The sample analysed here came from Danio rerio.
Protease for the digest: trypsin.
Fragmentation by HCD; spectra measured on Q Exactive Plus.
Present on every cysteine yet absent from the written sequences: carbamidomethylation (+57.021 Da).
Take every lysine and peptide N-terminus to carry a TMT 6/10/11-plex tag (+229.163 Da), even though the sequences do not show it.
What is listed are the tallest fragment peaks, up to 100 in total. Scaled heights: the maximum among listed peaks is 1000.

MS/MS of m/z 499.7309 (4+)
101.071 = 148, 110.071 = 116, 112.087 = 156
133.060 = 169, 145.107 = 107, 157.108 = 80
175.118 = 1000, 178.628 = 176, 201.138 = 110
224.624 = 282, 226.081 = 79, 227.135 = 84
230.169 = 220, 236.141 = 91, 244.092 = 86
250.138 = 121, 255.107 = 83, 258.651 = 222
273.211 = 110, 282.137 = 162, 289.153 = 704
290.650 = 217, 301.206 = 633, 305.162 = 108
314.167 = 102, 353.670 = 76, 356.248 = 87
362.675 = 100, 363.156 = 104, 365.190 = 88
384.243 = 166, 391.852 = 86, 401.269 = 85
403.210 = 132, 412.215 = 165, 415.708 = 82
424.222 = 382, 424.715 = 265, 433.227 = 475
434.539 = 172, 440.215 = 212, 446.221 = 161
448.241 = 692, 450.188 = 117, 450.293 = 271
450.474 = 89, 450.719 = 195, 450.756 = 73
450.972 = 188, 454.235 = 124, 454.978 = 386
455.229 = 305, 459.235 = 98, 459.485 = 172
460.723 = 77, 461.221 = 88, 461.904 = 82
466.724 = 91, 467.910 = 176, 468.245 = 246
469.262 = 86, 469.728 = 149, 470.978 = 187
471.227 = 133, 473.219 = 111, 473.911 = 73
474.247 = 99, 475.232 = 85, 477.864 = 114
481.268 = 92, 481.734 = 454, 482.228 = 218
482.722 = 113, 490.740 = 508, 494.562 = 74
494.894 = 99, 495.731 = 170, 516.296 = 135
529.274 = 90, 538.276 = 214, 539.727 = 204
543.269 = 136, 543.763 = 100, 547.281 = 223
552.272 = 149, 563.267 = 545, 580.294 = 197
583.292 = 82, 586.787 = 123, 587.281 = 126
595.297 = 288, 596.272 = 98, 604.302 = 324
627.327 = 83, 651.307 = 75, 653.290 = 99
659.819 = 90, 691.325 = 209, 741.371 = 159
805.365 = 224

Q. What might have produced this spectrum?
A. AM[+15.9949]DQNIDGHRS[+79.9663]RDR
Estimated probability: 0.99
Not ruled out: none

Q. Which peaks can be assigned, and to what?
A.
101.071 imm. Q
110.071 imm. H
112.087 imm. R-NH3
157.108 y1-H2O
175.118 y1
230.169 whole tag
273.211 a1
301.206 b1
384.243 b2-CH4SO
433.227 y7-H3PO4(2+)
448.241 b2
475.232 p-H3PO4(4+)
490.740 y8-H3PO4(2+)
539.727 y8(2+)
547.281 y9-H3PO4(2+)
563.267 b3
596.272 y9(2+)
604.302 y10-H3PO4(2+)
627.327 b4-CH4SO
653.290 y10(2+)
691.325 b4
741.371 b5-CH4SO
805.365 b5

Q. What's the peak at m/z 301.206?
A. That's b1 at m/z 301.206, in other words the first residue (A), charge 1+.

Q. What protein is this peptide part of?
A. Coiled-coil domain-containing protein 50 isoform 1 (ccdc50a, A0AB13A9X1), residues 327 to 340.